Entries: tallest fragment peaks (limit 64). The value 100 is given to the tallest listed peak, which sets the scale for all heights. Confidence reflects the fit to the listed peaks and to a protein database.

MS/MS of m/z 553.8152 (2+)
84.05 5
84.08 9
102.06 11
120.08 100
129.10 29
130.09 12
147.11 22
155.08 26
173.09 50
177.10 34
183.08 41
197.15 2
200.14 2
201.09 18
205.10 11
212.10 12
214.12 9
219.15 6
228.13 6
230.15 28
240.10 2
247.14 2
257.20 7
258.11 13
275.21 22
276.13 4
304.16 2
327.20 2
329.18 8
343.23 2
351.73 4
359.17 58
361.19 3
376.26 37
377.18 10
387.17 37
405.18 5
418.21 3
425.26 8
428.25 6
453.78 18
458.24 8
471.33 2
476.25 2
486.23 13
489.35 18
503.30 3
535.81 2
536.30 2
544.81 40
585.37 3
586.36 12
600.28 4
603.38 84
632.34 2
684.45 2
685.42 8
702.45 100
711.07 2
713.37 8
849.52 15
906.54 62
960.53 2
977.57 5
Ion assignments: 147.11 (y1) | 275.21 (y2) | 376.26 (y3) | 603.38 (y5) | 702.45 (y6) | 351.73 (y6^2) | 849.52 (y7) | 425.26 (y7^2) | 906.54 (y8) | 453.78 (y8^2) | 201.09 (b2) | 258.11 (b3) | 405.18 (b4) | 129.10 (y1-H2O) | 130.09 (y1-NH3) | 257.20 (y2-H2O) | 471.33 (y4-H2O) | 585.37 (y5-H2O) | 586.36 (y5-NH3) | 684.45 (y6-H2O) | 685.42 (y6-NH3) | 183.08 (b2-H2O) | 240.10 (b3-H2O) | 387.17 (b4-H2O) | 486.23 (b5-H2O) | 600.28 (b6-H2O) | 713.37 (b7-H2O) | 102.06 (a1) | 173.09 (a2) | 377.18 (a4) | 544.81 (p-H2O^2) | 177.10 (internal GF-CO) | 200.14 (internal NI-CO) | 205.10 (internal GF) | 214.12 (internal VN) | 219.15 (internal FV-CO) | 228.13 (internal NI) | 230.15 (internal TK) | 247.14 (internal FV) | 276.13 (internal AGF) | 304.16 (internal GFV) | 327.20 (internal VNI) | 329.18 (internal NIT) | 343.23 (internal ITK) | 361.19 (internal FVN) | 418.21 (internal GFVN) | 428.25 (internal VNIT) | 84.05 (imm. E-H2O) | 84.08 (imm. K-NH3) | 120.08 (imm. F)
Peptide call: EAGFVNITKK
Chance of being right: 99%
Molecular formula: C50H83N13O15; Theoretical neutral mass: 1105.6132 Da; Precursor error: +2.4 ppm; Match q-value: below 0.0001; Protein: S-adenosyl-L-methionine-dependent methyltransferase (SMACR_06301, A0A8S8Z9E5); Species: Sordaria macrospora; Observed mass: 1105.616 Da; Order not shown by the fragments: E1-A2, N6-I7

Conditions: The specimen is from Sordaria macrospora. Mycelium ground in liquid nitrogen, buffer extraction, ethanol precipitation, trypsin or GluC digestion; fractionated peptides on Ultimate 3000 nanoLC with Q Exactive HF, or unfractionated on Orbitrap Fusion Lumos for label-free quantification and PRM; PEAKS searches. Sample conditions: strain: R19027 (wild type); genotype: wild type; genome: PRJNA391581; material: mycelium; time: 7 days; medium: BMM liquid medium; method: trypsin digestion, pH 8. The proteins had been digested by trypsin.